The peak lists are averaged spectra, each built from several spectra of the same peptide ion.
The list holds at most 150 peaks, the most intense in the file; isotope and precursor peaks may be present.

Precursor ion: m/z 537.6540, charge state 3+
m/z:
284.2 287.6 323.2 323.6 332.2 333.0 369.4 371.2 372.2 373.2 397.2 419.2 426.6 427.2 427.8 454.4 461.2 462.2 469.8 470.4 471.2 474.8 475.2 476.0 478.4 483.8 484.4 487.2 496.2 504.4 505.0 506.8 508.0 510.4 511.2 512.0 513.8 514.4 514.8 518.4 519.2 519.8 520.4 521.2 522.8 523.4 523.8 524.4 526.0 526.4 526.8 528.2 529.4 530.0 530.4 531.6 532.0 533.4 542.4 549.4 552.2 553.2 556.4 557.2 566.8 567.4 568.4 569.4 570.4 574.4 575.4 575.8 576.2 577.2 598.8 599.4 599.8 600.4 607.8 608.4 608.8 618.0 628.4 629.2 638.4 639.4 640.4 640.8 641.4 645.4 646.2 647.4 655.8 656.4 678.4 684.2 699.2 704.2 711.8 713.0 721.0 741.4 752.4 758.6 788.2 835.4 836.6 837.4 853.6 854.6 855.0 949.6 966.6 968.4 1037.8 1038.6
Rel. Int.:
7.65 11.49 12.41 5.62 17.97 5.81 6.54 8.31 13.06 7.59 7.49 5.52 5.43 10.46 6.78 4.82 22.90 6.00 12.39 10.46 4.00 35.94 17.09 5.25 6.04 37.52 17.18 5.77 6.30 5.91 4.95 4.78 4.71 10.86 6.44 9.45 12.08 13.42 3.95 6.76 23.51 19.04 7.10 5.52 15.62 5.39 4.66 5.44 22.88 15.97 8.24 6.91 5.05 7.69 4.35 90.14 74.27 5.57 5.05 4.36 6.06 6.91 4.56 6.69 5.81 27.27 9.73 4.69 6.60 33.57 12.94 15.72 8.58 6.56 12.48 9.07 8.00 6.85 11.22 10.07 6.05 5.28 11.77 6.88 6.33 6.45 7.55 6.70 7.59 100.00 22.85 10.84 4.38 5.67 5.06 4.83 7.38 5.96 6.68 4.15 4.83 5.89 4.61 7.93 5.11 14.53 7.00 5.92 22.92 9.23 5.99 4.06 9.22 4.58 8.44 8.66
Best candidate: LGLLGLANTLAIEGQK, 99%
Mods: none
Molecular formula: C72H127N19O22
Bonds covered: 11 of 15
Order not shown by the fragments: L1-L3, G14-K16
Peak labels: 284.2 (b3); 323.2 (y6++); 332.2 (y3); 427.2 (b9++); 454.4 (b5); 461.2 (y4); 462.2 (y4 iso1); 474.8 (b10-H2O++); 483.8 (b10++); 510.4 (b11-H2O++); 519.8 (b11++); 522.8 (y10++); 531.6 (prec-H2O+++); 549.4 (b6-H2O); 567.4 (b6); 568.4 (b6 iso1); 574.4 (y5); 575.4 (y5 iso1); 575.8 (b12++); 607.8 (y12++); 628.4 (y6-NH3); 638.4 (b7); 645.4 (y6); 752.4 (b8); 853.6 (b9); 854.6 (b9 iso1); 966.6 (b10); 1037.8 (b11)

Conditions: Source species: Danio rerio. Which fragmentation method? CID. Fragment m/z values are accurate only to about 0.5.